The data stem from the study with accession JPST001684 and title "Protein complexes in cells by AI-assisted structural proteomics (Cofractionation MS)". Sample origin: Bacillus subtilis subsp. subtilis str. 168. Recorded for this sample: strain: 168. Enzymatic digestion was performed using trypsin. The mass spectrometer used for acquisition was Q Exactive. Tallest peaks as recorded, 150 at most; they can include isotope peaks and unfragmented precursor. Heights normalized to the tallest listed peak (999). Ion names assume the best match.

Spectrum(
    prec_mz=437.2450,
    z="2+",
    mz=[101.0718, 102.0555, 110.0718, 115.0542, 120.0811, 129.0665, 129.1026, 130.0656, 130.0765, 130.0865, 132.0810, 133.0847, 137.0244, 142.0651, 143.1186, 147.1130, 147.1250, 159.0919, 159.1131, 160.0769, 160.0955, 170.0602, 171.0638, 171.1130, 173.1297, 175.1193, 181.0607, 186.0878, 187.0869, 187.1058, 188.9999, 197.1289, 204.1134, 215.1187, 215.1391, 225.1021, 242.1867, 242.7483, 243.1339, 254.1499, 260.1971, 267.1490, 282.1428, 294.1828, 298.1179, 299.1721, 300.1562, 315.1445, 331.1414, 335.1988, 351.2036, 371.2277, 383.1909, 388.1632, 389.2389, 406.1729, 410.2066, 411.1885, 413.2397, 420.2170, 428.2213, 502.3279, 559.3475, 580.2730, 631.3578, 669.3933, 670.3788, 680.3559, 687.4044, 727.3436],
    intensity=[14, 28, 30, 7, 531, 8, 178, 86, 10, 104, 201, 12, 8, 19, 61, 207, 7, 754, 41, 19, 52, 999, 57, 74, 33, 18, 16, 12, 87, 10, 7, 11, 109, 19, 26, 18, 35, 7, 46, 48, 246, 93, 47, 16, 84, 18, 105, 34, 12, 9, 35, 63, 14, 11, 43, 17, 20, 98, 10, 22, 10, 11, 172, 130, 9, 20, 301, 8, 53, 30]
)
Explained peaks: 147.1130 y1, 260.1971 y2, 389.2389 y3, 502.3279 y4, 559.3475 y5, 687.4044 y6, 315.1445 b2, 129.1026 y1-H2O, 130.0865 y1-NH3, 242.1867 y2-H2O, 371.2277 y3-H2O, 669.3933 y6-H2O, 670.3788 y6-NH3, 335.1988 y6-H2O^2, 298.1179 b2-NH3, 282.1428 internal-GIE-H2O, 299.1721 internal-QGI, 300.1562 internal-GIE, 413.2397 internal-GIEL, 101.0718 Q immonium, 102.0555 E immonium, 159.0919 W immonium, 160.0955 W immonium M+1
Hits: {"WQGIELK": "firm"}
PTMs: none; Molecular formula: C41H64N10O11; Intensity explained: 45%; Bonds covered: 6 of 6; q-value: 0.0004; Protein match: DNA polymerase I (polA, O34996); Position in protein: 386-392; Neutral mass: 872.475 Da; Residues whose order the peaks leave open: none